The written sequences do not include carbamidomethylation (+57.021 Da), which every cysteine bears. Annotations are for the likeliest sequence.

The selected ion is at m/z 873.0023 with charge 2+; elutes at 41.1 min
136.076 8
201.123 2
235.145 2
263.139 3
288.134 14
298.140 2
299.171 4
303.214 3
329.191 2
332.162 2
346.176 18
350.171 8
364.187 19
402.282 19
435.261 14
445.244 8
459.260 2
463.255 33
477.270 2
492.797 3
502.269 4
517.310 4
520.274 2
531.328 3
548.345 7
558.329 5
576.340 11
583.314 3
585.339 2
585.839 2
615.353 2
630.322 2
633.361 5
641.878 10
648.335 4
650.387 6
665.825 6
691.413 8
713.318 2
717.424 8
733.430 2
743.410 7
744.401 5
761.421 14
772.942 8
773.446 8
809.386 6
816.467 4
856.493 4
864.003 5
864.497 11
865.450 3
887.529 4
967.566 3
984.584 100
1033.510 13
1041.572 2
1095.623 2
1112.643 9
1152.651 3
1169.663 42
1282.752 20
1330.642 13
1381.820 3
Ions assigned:
immonium Y	136.076
b2+	201.123
internal YV-CO	235.145
internal YV	263.139
internal LGQ	299.171
y2+	303.214
internal SYV-H2O	332.162
b3-H2O+	346.176
internal SYV	350.171
b3+	364.187
y3+	402.282
y8-H2O++	435.261
b4-H2O+	445.244
b4+	463.255
y9++	492.797
y4+	517.310
a5+	548.345
b5-H2O+	558.329
b5+	576.340
y11++	585.339
y11++ M+1	585.839
b6-H2O+	615.353
b6+	633.361
y12++	641.878
y13++	691.413
y6+	717.424
b7-H2O+	743.410
b7-NH3+	744.401
b7+	761.421
y14++	772.942
y14++ M+1	773.446
y15++	816.467
precursor-H2O++	864.003
precursor-NH3++	864.497
y8+	887.529
y9-NH3+	967.566
y9+	984.584
y10-NH3+	1095.623
y10+	1112.643
y11+	1169.663
y12+	1282.752
y13+	1381.820
Suggested sequence: LSYVLGQPGLSLDVRK
Conf.: 0.99
Calculated monoisotopic mass: 1743.9883 Da
Precursor error: +1.0 ppm
Share of listed intensity explained: 82%
Bond coverage: 12 of 15
Observed mass: 1743.990 Da
Order taken from the database: G9-L10, S11-L12, R15-K16

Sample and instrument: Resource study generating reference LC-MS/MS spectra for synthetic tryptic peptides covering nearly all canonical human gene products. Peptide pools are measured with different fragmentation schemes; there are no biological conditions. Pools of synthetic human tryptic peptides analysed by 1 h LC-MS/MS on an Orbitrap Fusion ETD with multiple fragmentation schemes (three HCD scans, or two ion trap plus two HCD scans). Sample conditions: run type: standard. Fragmentation method: HCD. The peptides are synthetic standards.